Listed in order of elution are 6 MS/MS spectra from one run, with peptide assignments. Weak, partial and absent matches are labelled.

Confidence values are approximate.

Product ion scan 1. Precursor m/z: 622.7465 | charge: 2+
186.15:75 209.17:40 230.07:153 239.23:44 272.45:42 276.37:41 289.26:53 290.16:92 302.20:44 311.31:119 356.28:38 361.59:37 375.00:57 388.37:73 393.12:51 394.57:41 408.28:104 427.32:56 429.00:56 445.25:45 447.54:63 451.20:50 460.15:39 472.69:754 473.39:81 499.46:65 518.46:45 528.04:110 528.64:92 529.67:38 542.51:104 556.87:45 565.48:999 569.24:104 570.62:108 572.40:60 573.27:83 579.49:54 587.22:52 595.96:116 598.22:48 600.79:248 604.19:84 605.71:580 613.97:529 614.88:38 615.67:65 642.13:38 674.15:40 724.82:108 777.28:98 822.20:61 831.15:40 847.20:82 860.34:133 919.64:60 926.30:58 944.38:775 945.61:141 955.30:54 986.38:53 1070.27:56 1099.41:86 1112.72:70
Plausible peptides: {"DGQPC[+71.0371]MDHDR": "90%"}
Ion assignments:
186.15 75 unassigned
209.17 40 unassigned
230.07 153 unassigned
239.23 44 unassigned
272.45 42 unassigned
276.37 41 unassigned
289.26 53 unassigned
290.16 92 y2
302.20 44 unassigned
311.31 119 unassigned
356.28 38 unassigned
361.59 37 unassigned
375.00 57 unassigned
388.37 73 unassigned
393.12 51 unassigned
394.57 41 unassigned
408.28 104 unassigned
427.32 56 y3
429.00 56 unassigned
445.25 45 unassigned
447.54 63 unassigned
451.20 50 unassigned
460.15 39 unassigned
472.69 754 y7++
473.39 81 unassigned
499.46 65 unassigned
518.46 45 unassigned
528.04 110 unassigned
528.64 92 unassigned
529.67 38 unassigned
542.51 104 y4
556.87 45 unassigned
565.48 999 y9++
569.24 104 unassigned
570.62 108 unassigned
572.40 60 b5
573.27 83 unassigned
579.49 54 unassigned
587.22 52 unassigned
595.96 116 unassigned
598.22 48 unassigned
600.79 248 unassigned
604.19 84 unassigned
605.71 580 unassigned
613.97 529 precursor-H2O++
614.88 38 unassigned
615.67 65 unassigned
642.13 38 unassigned
674.15 40 unassigned
724.82 108 unassigned
777.28 98 unassigned
822.20 61 unassigned
831.15 40 unassigned
847.20 82 y6
860.34 133 unassigned
919.64 60 unassigned
926.30 58 y7-H2O
944.38 775 y7
945.61 141 unassigned
955.30 54 b8
986.38 53 unassigned
1070.27 56 b9
1099.41 86 unassigned
1112.72 70 unassigned

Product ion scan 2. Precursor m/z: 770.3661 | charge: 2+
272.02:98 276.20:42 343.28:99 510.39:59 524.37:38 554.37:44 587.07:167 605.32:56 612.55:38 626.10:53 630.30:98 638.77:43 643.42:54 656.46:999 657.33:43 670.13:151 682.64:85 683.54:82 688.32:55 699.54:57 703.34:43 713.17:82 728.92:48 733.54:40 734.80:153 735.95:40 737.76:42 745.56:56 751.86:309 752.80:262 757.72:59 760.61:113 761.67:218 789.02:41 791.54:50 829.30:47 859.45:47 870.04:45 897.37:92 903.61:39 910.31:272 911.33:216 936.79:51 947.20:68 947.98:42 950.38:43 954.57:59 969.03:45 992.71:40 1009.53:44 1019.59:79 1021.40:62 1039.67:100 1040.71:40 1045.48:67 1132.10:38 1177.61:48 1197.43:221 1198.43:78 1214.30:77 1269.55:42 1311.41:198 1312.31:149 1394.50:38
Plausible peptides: {"C[+71.0371]PAGTEPAVGFEYK": "90%"}
Ion assignments:
272.02 98 b2
276.20 42 unassigned
343.28 99 b3
510.39 59 unassigned
524.37 38 unassigned
554.37 44 unassigned
587.07 167 unassigned
605.32 56 unassigned
612.55 38 unassigned
626.10 53 unassigned
630.30 98 b6
638.77 43 unassigned
643.42 54 y5
656.46 999 unassigned
657.33 43 unassigned
670.13 151 unassigned
682.64 85 unassigned
683.54 82 unassigned
688.32 55 unassigned
699.54 57 unassigned
703.34 43 unassigned
713.17 82 unassigned
728.92 48 unassigned
733.54 40 unassigned
734.80 153 unassigned
735.95 40 unassigned
737.76 42 unassigned
745.56 56 unassigned
751.86 309 unassigned
752.80 262 unassigned
757.72 59 unassigned
760.61 113 unassigned
761.67 218 unassigned
789.02 41 unassigned
791.54 50 unassigned
829.30 47 unassigned
859.45 47 unassigned
870.04 45 unassigned
897.37 92 b9
903.61 39 unassigned
910.31 272 y8
911.33 216 unassigned
936.79 51 unassigned
947.20 68 unassigned
947.98 42 unassigned
950.38 43 unassigned
954.57 59 b10
969.03 45 unassigned
992.71 40 unassigned
1009.53 44 unassigned
1019.59 79 unassigned
1021.40 62 y9-H2O
1039.67 100 y9
1040.71 40 y9 isotope
1045.48 67 unassigned
1132.10 38 unassigned
1177.61 48 unassigned
1197.43 221 y11
1198.43 78 y11 isotope
1214.30 77 unassigned
1269.55 42 unassigned
1311.41 198 unassigned
1312.31 149 unassigned
1394.50 38 unassigned

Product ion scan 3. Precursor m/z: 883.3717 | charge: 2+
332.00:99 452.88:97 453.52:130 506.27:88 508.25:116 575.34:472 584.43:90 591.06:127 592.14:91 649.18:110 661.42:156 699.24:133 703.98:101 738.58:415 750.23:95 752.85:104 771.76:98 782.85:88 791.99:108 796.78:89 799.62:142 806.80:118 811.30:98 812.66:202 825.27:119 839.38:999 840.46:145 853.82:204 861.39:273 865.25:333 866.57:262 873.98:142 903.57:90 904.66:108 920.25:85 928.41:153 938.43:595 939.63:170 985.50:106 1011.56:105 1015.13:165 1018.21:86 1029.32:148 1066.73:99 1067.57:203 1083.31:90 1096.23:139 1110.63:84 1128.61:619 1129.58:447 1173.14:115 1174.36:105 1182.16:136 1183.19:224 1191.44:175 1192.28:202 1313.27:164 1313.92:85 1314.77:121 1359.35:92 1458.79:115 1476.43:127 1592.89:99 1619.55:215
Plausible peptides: {"C[+71.0371]DYMDEVTYGELEK": "90%"}
Ion assignments:
332.00 99 unassigned
452.88 97 unassigned
453.52 130 unassigned
506.27 88 unassigned
508.25 116 unassigned
575.34 472 y5
584.43 90 unassigned
591.06 127 unassigned
592.14 91 unassigned
649.18 110 unassigned
661.42 156 unassigned
699.24 133 b5
703.98 101 unassigned
738.58 415 y6
750.23 95 unassigned
752.85 104 unassigned
771.76 98 unassigned
782.85 88 unassigned
791.99 108 unassigned
796.78 89 unassigned
799.62 142 unassigned
806.80 118 unassigned
811.30 98 unassigned
812.66 202 unassigned
825.27 119 unassigned
839.38 999 y7
840.46 145 y7 isotope
853.82 204 unassigned
861.39 273 unassigned
865.25 333 unassigned
866.57 262 unassigned
873.98 142 unassigned
903.57 90 unassigned
904.66 108 unassigned
920.25 85 unassigned
928.41 153 unassigned
938.43 595 y8
939.63 170 y8 isotope
985.50 106 unassigned
1011.56 105 unassigned
1015.13 165 unassigned
1018.21 86 unassigned
1029.32 148 unassigned
1066.73 99 unassigned
1067.57 203 y9
1083.31 90 unassigned
1096.23 139 unassigned
1110.63 84 unassigned
1128.61 619 unassigned
1129.58 447 unassigned
1173.14 115 unassigned
1174.36 105 unassigned
1182.16 136 unassigned
1183.19 224 unassigned
1191.44 175 b9
1192.28 202 unassigned
1313.27 164 unassigned
1313.92 85 unassigned
1314.77 121 unassigned
1359.35 92 b11-H2O
1458.79 115 unassigned
1476.43 127 y12
1592.89 99 unassigned
1619.55 215 b13

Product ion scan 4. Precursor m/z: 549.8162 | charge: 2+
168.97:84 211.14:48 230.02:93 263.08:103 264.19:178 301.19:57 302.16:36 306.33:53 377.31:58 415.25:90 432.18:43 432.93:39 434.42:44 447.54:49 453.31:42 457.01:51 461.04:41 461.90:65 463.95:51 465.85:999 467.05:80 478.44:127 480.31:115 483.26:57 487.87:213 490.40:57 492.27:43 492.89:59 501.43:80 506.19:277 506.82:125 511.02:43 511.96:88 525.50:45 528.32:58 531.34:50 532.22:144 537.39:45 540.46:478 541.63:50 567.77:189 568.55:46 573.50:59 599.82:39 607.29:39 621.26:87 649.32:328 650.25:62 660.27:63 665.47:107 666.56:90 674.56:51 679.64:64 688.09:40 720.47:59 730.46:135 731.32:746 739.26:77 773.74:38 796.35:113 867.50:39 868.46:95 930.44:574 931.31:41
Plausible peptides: no reliable match

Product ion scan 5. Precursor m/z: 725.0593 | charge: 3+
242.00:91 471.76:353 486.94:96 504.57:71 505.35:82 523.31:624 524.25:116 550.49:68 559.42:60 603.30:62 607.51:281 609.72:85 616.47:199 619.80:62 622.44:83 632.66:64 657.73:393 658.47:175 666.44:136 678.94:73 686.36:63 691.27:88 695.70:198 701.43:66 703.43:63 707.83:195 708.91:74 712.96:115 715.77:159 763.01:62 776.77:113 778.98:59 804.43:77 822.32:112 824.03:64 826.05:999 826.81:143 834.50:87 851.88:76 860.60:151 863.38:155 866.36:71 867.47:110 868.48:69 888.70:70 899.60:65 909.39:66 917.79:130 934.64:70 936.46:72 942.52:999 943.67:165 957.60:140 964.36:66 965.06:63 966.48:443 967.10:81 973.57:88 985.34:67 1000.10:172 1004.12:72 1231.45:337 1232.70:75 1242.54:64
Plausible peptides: {"LQPALPPEAQSVPELEEVAR": "90%"}
Ion assignments:
242.00 91 b2
471.76 353 y8++
486.94 96 unassigned
504.57 71 unassigned
505.35 82 b5-H2O
523.31 624 b5 or b10++
524.25 116 unassigned
550.49 68 unassigned
559.42 60 unassigned
603.30 62 unassigned
607.51 281 b12-H2O++
609.72 85 unassigned
616.47 199 b12++
619.80 62 y11-H2O++
622.44 83 unassigned
632.66 64 unassigned
657.73 393 unassigned
658.47 175 unassigned
666.44 136 unassigned
678.94 73 unassigned
686.36 63 unassigned
691.27 88 unassigned
695.70 198 unassigned
701.43 66 unassigned
703.43 63 unassigned
707.83 195 unassigned
708.91 74 unassigned
712.96 115 unassigned
715.77 159 unassigned
763.01 62 unassigned
776.77 113 unassigned
778.98 59 unassigned
804.43 77 unassigned
822.32 112 unassigned
824.03 64 unassigned
826.05 999 y15++
826.81 143 unassigned
834.50 87 unassigned
851.88 76 unassigned
860.60 151 unassigned
863.38 155 unassigned
866.36 71 unassigned
867.47 110 unassigned
868.48 69 unassigned
888.70 70 unassigned
899.60 65 b9-H2O
909.39 66 unassigned
917.79 130 y17++ or b9
934.64 70 unassigned
936.46 72 unassigned
942.52 999 y8
943.67 165 y8 isotope
957.60 140 y18-H2O++
964.36 66 unassigned
965.06 63 unassigned
966.48 443 y18++
967.10 81 unassigned
973.57 88 unassigned
985.34 67 unassigned
1000.10 172 b19++
1004.12 72 unassigned
1231.45 337 b12
1232.70 75 unassigned
1242.54 64 unassigned

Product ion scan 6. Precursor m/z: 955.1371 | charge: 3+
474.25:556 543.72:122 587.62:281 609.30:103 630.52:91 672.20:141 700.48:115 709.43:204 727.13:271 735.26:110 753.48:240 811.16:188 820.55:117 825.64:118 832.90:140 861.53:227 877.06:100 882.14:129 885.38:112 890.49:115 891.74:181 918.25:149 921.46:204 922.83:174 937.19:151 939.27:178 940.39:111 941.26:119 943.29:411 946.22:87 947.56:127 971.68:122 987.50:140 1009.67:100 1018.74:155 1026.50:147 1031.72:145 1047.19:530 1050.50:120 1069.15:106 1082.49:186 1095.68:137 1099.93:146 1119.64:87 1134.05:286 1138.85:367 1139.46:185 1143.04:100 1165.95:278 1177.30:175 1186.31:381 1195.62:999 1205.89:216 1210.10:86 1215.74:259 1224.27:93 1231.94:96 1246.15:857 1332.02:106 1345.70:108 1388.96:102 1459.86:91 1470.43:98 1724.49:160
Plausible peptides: {"SSLQYSSPAPDGC[+71.0371]GDQTLGDLLLTPTR": "90%"}
Ion assignments:
474.25 556 y4
543.72 122 unassigned
587.62 281 y5
609.30 103 unassigned
630.52 91 unassigned
672.20 141 unassigned
700.48 115 y6
709.43 204 unassigned
727.13 271 unassigned
735.26 110 unassigned
753.48 240 b7
811.16 188 unassigned
820.55 117 unassigned
825.64 118 unassigned
832.90 140 b16++
861.53 227 unassigned
877.06 100 unassigned
882.14 129 unassigned
885.38 112 unassigned
890.49 115 unassigned
891.74 181 unassigned
918.25 149 unassigned
921.46 204 b9
922.83 174 unassigned
937.19 151 unassigned
939.27 178 unassigned
940.39 111 unassigned
941.26 119 unassigned
943.29 411 unassigned
946.22 87 unassigned
947.56 127 unassigned
971.68 122 unassigned
987.50 140 unassigned
1009.67 100 unassigned
1018.74 155 b10
1026.50 147 unassigned
1031.72 145 unassigned
1047.19 530 y20-H2O++
1050.50 120 unassigned
1069.15 106 unassigned
1082.49 186 b21++
1095.68 137 unassigned
1099.93 146 y21++
1119.64 87 unassigned
1134.05 286 unassigned
1138.85 367 b22++
1139.46 185 unassigned
1143.04 100 y22++
1165.95 278 unassigned
1177.30 175 unassigned
1186.31 381 unassigned
1195.62 999 b23++
1205.89 216 unassigned
1210.10 86 unassigned
1215.74 259 unassigned
1224.27 93 unassigned
1231.94 96 unassigned
1246.15 857 b24++
1332.02 106 unassigned
1345.70 108 unassigned
1388.96 102 y26++
1459.86 91 unassigned
1470.43 98 unassigned
1724.49 160 unassigned

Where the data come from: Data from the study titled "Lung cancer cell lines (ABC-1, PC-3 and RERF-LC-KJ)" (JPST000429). Sample: Homo sapiens. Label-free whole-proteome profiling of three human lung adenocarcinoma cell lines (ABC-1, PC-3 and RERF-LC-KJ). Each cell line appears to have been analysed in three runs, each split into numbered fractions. Conditions of this sample: strain: RERF-LC-KJ; material: cells; health: lung adenocarcinoma. Digestion protease: trypsin. Spectra were acquired by CID fragmentation; the instrument was LTQ Orbitrap. Low-resolution MS/MS; allow 0.5 m/z on fragment masses.